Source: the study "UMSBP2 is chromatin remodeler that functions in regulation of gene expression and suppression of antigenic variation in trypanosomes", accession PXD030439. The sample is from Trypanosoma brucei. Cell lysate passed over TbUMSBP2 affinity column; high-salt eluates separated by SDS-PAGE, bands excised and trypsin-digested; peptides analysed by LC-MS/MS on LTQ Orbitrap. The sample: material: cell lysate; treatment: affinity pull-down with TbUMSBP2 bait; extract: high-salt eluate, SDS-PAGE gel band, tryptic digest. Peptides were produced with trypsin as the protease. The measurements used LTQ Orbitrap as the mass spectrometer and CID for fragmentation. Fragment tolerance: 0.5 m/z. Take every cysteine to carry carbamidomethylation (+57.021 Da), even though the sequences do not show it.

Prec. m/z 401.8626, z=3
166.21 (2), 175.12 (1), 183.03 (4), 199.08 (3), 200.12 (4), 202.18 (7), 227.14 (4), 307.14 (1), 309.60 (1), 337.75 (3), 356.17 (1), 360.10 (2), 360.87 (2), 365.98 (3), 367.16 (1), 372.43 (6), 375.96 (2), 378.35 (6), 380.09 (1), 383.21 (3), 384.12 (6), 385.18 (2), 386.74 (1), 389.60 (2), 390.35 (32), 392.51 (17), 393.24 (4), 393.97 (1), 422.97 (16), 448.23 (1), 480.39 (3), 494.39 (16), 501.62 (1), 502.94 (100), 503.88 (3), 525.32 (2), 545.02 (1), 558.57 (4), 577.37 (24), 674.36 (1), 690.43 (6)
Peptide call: AQCGLGHAFSR (0.99)
Mods: only the fixed ones | Formula: C50H78N18O15S | Share of listed intensity explained: 46% | Cleavages seen: 5 of 10 | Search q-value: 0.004 | Organism: Trypanosoma brucei | Observed mass: 1202.566 Da
What each peak is: b2-NH3 (183.03), b2 (200.12), y6++ (337.75), b3 (360.10), y10+++ (378.35), y8++ (422.97), y4 (480.39), y9++ (502.94)